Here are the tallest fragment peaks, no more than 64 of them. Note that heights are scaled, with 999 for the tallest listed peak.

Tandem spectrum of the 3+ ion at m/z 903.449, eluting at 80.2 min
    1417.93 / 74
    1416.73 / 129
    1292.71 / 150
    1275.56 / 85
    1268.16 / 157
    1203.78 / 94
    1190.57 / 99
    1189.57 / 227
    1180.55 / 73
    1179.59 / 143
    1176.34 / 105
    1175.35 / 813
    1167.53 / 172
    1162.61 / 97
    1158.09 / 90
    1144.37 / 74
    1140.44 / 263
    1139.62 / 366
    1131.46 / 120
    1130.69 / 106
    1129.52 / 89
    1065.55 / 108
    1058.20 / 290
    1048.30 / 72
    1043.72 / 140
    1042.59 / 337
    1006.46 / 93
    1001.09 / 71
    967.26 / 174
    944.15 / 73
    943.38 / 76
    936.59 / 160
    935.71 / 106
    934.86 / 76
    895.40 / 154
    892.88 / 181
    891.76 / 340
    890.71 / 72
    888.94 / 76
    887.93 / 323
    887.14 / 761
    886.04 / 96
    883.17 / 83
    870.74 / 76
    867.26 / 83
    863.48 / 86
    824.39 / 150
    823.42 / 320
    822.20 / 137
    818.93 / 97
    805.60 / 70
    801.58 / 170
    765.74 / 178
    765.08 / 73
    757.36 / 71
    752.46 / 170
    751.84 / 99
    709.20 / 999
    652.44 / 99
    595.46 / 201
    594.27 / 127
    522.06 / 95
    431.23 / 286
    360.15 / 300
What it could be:
1. (+229.16)-FTSC(+57.02)VAFFNILNELNDYAGQR, very high, 99%
Chemical formula: C119[13C]4H183N30[15N]O36S
Backbone bonds with an ion: 13 of 20
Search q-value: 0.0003
Neutral mass: 2707.325 Da
Stretches of unproven order: F1-A6, N9-I10, Q20-R21
Matched peaks: 360.15 [y3] | 431.23 [y4] | 594.27 [y5] | 709.20 [y6] | 765.74 [b11++] | 823.42 [y7] | 887.14 [b13++] | 895.40 [b6] | 936.59 [y8] | 1042.59 [b7] | 1043.72 [b7 isotope] | 1058.20 [b16++] | 1065.55 [y9] | 1130.69 [b17-H2O++] | 1139.62 [b17++] | 1175.35 [b18++] | 1179.59 [y10] | 1180.55 [y10 isotope] | 1189.57 [b8] | 1190.57 [b8 isotope] | 1203.78 [b19++] | 1275.56 [y11-NH3 or a9] | 1292.71 [y11] | 1416.73 [b10] | 1417.93 [b10 isotope]

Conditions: The sample comes from Homo sapiens. The peptides result from digestion with trypsin. Setup: Orbitrap Fusion, CID. The fragment scans are low resolution (about ±0.5 m/z).